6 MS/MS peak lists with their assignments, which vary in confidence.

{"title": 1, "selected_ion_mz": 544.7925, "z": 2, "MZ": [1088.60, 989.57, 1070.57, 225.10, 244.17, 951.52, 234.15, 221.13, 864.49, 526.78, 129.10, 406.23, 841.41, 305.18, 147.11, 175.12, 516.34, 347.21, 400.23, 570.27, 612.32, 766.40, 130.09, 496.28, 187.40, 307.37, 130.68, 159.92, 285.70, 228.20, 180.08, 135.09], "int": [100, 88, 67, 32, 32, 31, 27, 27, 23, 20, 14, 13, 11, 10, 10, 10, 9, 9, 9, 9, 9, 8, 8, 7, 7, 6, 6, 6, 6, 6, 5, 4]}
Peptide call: HSTMLLTASK (99%)
Modified residues: none
Elemental formula: C46H81N13O15S
Theoretical neutral mass: 1087.5696 Da
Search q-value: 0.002
Residues whose order the peaks leave open: T3-L5
Labelled peaks: 129.10 = y1-H2O, 130.09 = y1-NH3, 147.11 = y1, 225.10 = b2, 234.15 = y2, 305.18 = y3, 406.23 = y4, 570.27 = b5, 766.40 = b7-H2O, 864.49 = y8, 951.52 = y9

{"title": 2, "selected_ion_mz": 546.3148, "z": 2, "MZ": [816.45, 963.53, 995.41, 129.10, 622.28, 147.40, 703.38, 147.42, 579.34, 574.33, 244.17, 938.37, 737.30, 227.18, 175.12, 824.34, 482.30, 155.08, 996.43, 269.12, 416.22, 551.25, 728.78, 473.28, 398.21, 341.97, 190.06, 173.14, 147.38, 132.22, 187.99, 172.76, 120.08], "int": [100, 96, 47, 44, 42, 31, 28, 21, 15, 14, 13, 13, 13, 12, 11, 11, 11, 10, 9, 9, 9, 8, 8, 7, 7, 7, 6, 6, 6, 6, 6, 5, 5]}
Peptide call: KFLETGIQR (99%)
Modified residues: none
Elemental formula: C49H82N14O14
Theoretical neutral mass: 1090.6135 Da
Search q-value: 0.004
Residues whose order the peaks leave open: G6-Q8
Labelled peaks: 120.08 = F immonium, 175.12 = y1, 473.28 = y4, 574.33 = y5, 703.38 = y6, 816.45 = y7, 963.53 = y8

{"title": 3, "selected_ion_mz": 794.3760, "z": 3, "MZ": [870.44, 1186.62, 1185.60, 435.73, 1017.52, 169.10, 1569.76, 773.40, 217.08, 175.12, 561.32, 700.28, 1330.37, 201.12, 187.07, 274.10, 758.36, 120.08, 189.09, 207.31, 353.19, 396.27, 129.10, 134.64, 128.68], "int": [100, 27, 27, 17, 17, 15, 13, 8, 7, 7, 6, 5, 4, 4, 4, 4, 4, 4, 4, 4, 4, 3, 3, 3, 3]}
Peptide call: no reliable match

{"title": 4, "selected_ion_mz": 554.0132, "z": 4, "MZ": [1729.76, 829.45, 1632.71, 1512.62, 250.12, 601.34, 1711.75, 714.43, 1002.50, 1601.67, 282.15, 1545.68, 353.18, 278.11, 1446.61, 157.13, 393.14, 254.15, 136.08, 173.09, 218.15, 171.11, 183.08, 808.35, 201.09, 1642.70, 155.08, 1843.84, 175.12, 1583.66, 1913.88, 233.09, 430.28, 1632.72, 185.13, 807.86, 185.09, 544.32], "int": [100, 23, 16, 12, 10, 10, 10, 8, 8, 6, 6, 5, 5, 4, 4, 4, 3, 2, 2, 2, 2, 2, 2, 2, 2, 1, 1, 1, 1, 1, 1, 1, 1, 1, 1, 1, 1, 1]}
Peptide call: no reliable match

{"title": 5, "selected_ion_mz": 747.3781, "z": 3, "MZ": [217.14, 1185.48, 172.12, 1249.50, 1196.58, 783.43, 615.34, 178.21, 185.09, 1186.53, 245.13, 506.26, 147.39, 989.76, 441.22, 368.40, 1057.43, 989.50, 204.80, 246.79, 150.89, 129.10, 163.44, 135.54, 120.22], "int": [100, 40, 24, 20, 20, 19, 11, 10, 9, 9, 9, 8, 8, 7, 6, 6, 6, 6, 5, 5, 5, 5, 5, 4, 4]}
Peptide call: no confident match

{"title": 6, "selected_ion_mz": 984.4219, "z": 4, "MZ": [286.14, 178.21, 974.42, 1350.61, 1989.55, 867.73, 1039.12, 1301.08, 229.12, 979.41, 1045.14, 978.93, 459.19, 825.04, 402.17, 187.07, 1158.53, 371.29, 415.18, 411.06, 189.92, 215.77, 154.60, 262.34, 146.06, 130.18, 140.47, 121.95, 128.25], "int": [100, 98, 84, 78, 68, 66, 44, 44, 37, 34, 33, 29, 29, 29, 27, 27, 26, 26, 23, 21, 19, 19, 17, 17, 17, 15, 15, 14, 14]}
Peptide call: [Acetyl]-MLDGESQDNGFVETEQRPNGGGDEGDALGSHESSQSR (60%)
Labelled peaks: 146.06 = a1, 402.17 = b3, 459.19 = b4, 974.42 = y9, 978.93 = y20++, 1158.53 = y11

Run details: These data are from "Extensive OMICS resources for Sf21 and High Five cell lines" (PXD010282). Species listed for the study: Spodoptera frugiperda and Trichoplusia ni. Digestion: trypsin. The peak lists were processed by MaxQuant, which moves fragments of known charge to their 1+ m/z.